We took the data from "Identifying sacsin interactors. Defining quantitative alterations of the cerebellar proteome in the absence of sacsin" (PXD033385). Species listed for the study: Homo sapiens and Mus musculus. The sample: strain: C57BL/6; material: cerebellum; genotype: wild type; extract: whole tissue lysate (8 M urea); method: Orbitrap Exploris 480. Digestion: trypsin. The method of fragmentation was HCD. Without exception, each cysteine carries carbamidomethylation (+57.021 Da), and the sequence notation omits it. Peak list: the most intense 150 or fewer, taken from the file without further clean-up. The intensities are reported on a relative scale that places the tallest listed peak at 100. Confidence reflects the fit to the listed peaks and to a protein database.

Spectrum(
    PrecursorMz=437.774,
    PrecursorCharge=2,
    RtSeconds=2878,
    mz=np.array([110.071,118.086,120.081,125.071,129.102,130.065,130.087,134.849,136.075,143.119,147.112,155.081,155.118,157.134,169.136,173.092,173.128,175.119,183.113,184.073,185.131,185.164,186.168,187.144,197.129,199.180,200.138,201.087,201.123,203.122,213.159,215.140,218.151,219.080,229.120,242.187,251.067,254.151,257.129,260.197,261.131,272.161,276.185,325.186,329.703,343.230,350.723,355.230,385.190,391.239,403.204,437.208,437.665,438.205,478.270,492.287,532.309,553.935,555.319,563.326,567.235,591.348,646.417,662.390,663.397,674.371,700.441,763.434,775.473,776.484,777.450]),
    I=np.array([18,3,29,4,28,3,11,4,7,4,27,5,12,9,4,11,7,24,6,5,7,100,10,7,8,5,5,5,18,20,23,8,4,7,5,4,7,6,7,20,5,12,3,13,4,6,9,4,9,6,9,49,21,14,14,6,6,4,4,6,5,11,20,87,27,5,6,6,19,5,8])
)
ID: VIAISMLK
Estimated confidence: 99%
Molecular formula: C40H75N9O10S; Calculated mass: 873.5358 Da; Share of listed intensity explained: 50%; Bonds covered: 7 of 7
Fragment matches: 147.112 = y1, 260.197 = y2, 391.239 = y3, 478.270 = y4, 591.348 = y5, 662.390 = y6, 775.473 = y7, 213.159 = b2, 129.102 = y1-H2O, 130.087 = y1-NH3, 242.187 = y2-H2O, 185.164 = a2, 173.128 = int IS-CO, 183.113 = int IS-H2O, 201.123 = int IS, 219.080 = int SM, 254.151 = int AIS-H2O, 272.161 = int AIS, 186.168 = a2 M+1, 663.397 = y6 M+1, 776.484 = y7 M+1